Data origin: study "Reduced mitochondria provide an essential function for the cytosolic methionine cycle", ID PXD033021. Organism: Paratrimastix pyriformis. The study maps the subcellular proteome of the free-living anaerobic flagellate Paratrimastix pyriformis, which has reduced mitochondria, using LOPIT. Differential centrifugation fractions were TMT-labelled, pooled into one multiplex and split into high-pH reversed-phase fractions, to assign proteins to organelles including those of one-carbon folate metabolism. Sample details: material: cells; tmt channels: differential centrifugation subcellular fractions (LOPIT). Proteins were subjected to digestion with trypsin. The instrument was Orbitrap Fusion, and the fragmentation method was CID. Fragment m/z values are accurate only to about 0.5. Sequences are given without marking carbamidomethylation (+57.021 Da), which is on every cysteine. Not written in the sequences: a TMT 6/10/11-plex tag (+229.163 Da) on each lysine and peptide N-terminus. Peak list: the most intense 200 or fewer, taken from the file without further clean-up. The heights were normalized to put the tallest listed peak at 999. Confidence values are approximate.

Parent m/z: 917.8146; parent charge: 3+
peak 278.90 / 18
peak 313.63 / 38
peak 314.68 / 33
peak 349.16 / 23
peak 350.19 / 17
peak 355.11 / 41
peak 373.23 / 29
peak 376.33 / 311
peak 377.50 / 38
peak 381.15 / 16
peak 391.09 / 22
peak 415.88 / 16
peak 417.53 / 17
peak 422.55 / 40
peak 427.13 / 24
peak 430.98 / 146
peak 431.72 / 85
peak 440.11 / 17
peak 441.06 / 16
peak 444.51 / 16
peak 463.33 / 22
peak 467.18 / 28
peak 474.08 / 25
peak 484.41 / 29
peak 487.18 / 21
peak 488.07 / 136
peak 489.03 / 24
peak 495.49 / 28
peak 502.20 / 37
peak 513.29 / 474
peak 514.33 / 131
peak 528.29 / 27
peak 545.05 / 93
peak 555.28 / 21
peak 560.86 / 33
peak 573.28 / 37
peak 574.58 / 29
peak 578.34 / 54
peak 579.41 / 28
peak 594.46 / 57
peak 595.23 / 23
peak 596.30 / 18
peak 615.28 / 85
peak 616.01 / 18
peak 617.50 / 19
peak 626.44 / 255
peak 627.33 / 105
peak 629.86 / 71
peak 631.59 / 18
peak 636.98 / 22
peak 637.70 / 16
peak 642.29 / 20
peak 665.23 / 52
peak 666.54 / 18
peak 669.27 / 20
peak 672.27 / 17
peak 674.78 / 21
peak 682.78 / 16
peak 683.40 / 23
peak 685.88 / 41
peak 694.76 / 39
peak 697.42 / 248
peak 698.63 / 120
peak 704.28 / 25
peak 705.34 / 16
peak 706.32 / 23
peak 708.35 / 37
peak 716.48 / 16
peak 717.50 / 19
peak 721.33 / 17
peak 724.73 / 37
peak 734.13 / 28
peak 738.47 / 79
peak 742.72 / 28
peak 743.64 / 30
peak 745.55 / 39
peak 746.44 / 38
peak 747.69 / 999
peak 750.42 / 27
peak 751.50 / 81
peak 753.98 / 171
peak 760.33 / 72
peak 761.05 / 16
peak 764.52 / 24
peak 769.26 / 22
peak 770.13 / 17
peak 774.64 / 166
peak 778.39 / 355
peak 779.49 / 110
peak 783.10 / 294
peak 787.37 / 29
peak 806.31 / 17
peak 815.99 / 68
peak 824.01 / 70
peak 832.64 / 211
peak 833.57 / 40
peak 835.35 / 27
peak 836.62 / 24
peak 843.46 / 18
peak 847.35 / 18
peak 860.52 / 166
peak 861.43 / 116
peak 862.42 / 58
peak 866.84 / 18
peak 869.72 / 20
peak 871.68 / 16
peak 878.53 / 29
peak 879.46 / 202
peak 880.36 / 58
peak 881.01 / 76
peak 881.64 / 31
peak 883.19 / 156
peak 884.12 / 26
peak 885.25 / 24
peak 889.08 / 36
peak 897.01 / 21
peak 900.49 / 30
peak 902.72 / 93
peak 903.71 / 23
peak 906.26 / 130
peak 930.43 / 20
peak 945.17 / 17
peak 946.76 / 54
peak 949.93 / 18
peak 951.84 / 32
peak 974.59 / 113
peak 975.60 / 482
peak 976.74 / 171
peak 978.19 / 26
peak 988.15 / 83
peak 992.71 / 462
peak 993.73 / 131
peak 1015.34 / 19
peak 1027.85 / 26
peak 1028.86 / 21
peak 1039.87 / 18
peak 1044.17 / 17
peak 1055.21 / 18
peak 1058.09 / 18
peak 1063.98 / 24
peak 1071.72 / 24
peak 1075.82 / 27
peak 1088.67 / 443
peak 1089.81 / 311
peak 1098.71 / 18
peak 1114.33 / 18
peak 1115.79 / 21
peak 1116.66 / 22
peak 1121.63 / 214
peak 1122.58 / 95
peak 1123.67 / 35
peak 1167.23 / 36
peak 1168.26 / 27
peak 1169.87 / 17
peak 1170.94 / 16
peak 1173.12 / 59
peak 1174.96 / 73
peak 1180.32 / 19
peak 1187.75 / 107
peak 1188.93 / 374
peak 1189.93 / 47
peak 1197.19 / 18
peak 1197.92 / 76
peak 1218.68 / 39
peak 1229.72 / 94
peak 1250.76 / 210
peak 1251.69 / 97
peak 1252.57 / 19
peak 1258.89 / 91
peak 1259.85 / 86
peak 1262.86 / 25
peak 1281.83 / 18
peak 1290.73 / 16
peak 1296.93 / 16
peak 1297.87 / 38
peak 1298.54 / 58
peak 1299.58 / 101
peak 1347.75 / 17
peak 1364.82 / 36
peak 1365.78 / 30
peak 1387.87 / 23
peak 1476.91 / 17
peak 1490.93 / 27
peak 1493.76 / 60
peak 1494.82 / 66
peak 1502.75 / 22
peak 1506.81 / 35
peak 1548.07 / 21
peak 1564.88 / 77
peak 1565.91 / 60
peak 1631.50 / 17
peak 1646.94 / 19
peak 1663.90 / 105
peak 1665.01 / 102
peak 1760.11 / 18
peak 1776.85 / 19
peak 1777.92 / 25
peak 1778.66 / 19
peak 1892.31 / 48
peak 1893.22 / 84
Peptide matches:
* STCSITIEENEAVIDYALHK - firm, 99%
Modifications: only the fixed ones
Molecular formula: C114[13C]8H197N27[15N]2O40S
Calculated mass: 2750.4202 Da
Precursor error: +0.6 ppm
Intensity explained: 60%
Backbone bonds with an ion: 16 of 19
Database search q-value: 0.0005
Protein: Nucleolar protein 1 (PAPYR_1303, A0ABQ8UXL4)
Organism: Paratrimastix pyriformis
Precursor neutral mass: 2750.422 Da
Fragment assignments:
  376.33 y_1
  513.29 y_2
  626.44 y_3
  697.42 y_4
  860.52 y_5
  430.98 y_5++
  975.60 y_6
  1088.67 y_7
  545.05 y_7++
  1187.75 y_8
  1258.89 y_9
  1387.87 y_10
  751.50 y_11++
  815.99 y_12++
  578.34 b_3
  778.39 b_5
  879.46 b_6
  992.71 b_7
  1121.63 b_8
  1250.76 b_9
  1364.82 b_10
  1493.76 b_11
  747.69 b_11++
  1564.88 b_12
  783.10 b_12++
  1663.90 b_13
  832.64 b_13++
  1188.93 b_19++
  974.59 b_7-H2O
  377.50 y_1 isotope
  514.33 y_2 isotope
  627.33 y_3 isotope
  779.49 b_5 isotope
  880.36 b_6 isotope
  976.74 y_6 isotope
  993.73 b_7 isotope
  1089.81 y_7 isotope
  1122.58 b_8 isotope
  1251.69 b_9 isotope
  1259.85 y_9 isotope
  1365.78 b_10 isotope
  1494.82 b_11 isotope
  1565.91 b_12 isotope
  1665.01 b_13 isotope